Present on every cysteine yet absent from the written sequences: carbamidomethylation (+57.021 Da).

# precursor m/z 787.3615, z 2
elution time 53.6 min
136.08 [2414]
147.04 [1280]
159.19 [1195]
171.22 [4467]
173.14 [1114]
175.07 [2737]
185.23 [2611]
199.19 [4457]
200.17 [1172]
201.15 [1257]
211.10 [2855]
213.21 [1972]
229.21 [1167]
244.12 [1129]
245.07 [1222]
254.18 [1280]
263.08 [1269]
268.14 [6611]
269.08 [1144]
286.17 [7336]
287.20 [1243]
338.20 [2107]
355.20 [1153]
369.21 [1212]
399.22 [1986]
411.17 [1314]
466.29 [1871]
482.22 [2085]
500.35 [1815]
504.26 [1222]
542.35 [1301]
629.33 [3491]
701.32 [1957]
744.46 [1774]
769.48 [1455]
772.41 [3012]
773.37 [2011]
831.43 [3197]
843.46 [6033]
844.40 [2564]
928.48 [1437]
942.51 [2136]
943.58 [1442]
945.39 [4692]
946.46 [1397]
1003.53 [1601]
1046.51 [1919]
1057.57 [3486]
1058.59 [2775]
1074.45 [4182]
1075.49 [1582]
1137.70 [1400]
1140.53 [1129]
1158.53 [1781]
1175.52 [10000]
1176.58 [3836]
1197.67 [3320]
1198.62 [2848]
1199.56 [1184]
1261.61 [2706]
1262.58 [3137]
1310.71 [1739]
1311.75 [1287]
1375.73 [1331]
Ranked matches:
  (fo)-VTGLTENSDYQYR (85%)
Modifications: formylation on the N-terminus; Precursor mass error: +1.8 ppm; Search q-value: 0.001; Source protein: Titin (TTN, Q8WZ42); Organism: Homo sapiens; Precursor neutral mass: 1572.708 Da
Peak labels: 175.07 y1 | 338.20 y2 | 466.29 y3 | 744.46 y5 | 831.43 y6 | 945.39 y7 | 1074.45 y8 | 1175.52 y9 | 229.21 b2 | 286.17 b3 | 399.22 b4 | 500.35 b5 | 1158.53 y9-NH3 | 211.10 b2-H2O | 268.14 b3-H2O | 482.22 b5-H2O | 201.15 a2 | 629.33 y4 or b6 | 928.48 b9-NH3 or y7-NH3 | 136.08 immonium Y | 946.46 y7 iso1 | 1075.49 y8 iso1 | 1176.58 y9 iso1

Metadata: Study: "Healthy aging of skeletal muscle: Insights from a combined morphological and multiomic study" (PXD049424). The sample under study is from Homo sapiens. Sample details: material: skeletal muscle biopsy; clinical group: healthy (no neuromuscular disorder); extract: whole tissue protein lysate, tryptic digest. The digestion used trypsin. Fragment spectra were generated by HCD and measured on Orbitrap Fusion Lumos. Fragment m/z values are accurate only to about 0.5.